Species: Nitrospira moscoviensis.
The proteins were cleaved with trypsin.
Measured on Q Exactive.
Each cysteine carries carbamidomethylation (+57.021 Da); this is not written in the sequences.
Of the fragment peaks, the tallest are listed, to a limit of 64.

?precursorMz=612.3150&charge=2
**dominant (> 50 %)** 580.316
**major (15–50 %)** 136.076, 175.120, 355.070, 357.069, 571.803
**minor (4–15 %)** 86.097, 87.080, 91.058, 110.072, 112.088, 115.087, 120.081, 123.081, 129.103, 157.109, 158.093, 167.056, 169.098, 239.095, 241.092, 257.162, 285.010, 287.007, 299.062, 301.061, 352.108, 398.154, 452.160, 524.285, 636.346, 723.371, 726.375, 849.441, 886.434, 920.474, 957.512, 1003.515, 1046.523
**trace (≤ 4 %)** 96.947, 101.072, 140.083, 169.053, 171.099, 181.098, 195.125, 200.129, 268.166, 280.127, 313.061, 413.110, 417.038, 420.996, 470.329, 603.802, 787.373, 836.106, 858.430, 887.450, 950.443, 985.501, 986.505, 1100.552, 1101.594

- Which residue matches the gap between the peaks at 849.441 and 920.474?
  Gap of 71.033 observed, consistent with residue mass 71.037 for alanine (A).

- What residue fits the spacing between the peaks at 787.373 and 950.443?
  Between the peaks lies a gap of 163.070, matching tyrosine (Y), for which the residue mass is 163.063.

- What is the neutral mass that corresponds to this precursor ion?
  1222.615 Da, the result of (m/z minus 1.00728) times 2.

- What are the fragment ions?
  175.120	y1 +R
524.285	y4 +SYV
849.441	y7 +PVE
920.474	y8 +A
787.373	b7
950.443	b8 +Y
157.109	y1-H2O
158.093	y1-NH3
257.162	y2-NH3
1003.515	y9-CH4SO
636.346	b6-CH4SO
580.316	precursor-CH4SO 2+
603.802	precursor-NH3 2+
112.088	imm R-NH3
136.076	imm Y

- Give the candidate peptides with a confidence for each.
  RM[Oxidation]APVESYVR
Chance of being right: 0.99